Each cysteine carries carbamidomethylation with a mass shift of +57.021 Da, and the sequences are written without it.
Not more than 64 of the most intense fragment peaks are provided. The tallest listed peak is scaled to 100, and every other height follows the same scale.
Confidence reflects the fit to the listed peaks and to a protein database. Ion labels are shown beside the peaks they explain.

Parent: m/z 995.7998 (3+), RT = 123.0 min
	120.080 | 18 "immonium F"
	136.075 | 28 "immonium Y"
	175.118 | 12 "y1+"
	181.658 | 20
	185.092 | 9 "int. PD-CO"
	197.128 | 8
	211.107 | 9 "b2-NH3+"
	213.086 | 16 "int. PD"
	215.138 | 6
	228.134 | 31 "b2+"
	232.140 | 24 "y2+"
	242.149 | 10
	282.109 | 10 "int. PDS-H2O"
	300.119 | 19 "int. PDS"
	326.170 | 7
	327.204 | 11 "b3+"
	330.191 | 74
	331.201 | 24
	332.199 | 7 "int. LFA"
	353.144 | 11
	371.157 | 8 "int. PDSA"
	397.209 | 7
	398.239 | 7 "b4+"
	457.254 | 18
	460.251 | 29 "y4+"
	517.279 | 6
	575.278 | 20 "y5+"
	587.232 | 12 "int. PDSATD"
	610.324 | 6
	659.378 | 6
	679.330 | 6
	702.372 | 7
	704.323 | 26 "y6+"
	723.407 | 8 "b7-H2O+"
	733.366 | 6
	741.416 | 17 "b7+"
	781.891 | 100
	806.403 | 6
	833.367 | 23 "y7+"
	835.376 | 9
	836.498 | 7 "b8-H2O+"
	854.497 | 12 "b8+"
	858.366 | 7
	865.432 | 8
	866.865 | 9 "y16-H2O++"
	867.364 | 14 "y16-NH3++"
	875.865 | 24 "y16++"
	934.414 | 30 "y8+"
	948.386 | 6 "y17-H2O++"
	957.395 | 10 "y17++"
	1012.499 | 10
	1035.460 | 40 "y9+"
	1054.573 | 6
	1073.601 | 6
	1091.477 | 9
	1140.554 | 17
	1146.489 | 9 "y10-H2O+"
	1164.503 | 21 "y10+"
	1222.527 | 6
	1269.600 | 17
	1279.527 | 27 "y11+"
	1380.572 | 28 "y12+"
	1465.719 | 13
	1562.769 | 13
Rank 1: VQVALTELFAYPDSATDETTEEDEVGR [0.99]
Modifications: none
Formula: C128H197N31O51
Error: +0.0 ppm
Bond coverage: 18 of 26
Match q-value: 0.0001
From protein: Uncharacterized protein Rv2926c (Rv2926c, P9WL17)
Residues the ladder does not order: V1-Q2, L5-E7, F9-A10, P12-A15, E24-V25
Probably mixed in: ITTNPPVEGAFYWLNNR (2+), giving b2+ = 215.138, y5+ = 702.372, y6+ = 865.432, y7+ = 1012.499, y9+ = 1140.554, y10+ = 1269.600, y12+ = 1465.719, y13+ = 1562.769

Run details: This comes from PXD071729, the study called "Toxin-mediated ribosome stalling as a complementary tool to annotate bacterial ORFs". This one is from Mycobacterium tuberculosis H37Rv. Digest: trypsin. Instrument | Orbitrap Eclipse.